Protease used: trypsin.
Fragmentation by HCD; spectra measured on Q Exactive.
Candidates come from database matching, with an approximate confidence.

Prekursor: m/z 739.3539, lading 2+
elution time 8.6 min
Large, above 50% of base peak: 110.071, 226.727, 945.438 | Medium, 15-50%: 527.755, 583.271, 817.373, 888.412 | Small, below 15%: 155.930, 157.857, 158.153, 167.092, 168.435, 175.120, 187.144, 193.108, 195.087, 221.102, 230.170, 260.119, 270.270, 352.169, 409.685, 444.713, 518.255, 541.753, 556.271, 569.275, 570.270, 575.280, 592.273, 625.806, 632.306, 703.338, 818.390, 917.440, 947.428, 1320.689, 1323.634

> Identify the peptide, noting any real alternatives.
[+229.1629]-C[+57.0215]QGGANAGHTIY 99%

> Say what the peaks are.
imm. H 110.071; b8 945.438; b10-18^2 583.271; b6 817.373; b7 888.412; b9^2 541.753; tag ion 230.170; b5 703.338; internal GH 195.087; b4 632.306; b2 518.255; a8 917.440; b10^2 592.273; b3 575.280; b6+i 818.390; internal GH-28 167.092